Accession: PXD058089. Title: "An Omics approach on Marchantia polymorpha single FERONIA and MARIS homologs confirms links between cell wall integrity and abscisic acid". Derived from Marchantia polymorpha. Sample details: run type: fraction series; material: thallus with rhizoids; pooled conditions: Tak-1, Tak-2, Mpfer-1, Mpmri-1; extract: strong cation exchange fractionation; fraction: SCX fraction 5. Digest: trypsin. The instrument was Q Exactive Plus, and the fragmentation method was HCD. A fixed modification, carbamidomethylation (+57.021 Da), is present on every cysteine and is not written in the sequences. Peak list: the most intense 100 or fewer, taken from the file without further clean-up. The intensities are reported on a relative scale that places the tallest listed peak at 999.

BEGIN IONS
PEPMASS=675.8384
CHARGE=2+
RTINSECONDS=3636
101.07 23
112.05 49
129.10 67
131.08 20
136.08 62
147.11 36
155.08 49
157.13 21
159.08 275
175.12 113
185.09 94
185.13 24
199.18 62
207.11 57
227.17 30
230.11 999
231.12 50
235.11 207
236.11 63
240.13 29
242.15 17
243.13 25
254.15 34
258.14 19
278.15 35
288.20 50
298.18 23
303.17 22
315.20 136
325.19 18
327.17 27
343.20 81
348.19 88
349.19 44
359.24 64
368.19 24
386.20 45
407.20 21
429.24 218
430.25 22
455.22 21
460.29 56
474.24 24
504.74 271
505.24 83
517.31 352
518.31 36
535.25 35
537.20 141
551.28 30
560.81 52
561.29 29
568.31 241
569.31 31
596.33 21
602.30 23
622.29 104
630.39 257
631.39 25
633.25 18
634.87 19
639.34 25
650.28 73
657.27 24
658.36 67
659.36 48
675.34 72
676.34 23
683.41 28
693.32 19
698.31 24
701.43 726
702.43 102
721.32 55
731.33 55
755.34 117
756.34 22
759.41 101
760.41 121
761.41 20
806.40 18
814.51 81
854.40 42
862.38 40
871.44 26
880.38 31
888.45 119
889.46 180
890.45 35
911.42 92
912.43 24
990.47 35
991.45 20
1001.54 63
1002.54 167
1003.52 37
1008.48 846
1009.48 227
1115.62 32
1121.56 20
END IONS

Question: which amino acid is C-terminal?
The residue is lysine (K).

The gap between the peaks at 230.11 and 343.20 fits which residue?
Subtraction gives 113.09, which matches the residue mass of leucine or isoleucine (L/I) (113.08).

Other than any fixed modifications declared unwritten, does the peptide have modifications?
No, nothing to report.

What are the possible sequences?
TGALPGVGYQEMK
Assignment confidence: 0.99

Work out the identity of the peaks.
101.07 immonium Q | 129.10 y(1)-H2O | 131.08 a(2) | 136.08 immonium Y | 147.11 y(1) | 159.08 b(2) | 230.11 b(3) | 231.12 b(3) isotope | 242.15 int(GAL) | 254.15 int(PGV) | 278.15 y(2) | 315.20 a(4) | 325.19 b(4)-H2O | 343.20 b(4) | 407.20 y(3) | 474.24 int(PGVGY) | 504.74 y(9)++ | 505.24 y(9)++ isotope | 535.25 y(4) | 596.33 b(7) | 602.30 int(PGVGYQ) | 698.31 y(5) | 755.34 y(6) | 756.34 y(6) isotope | 854.40 y(7) | 911.42 y(8) | 912.43 y(8) isotope | 990.47 y(9)-H2O | 991.45 y(9)-NH3 | 1008.48 y(9) | 1009.48 y(9) isotope | 1121.56 y(10)
Likely interfering peptide: YAIIETGGQQLR [z=2] - 175.12 y(1) | 235.11 b(2) | 288.20 y(2) | 348.19 b(3) | 658.36 y(6) | 759.41 y(7) | 888.45 y(8) | 1001.54 y(9)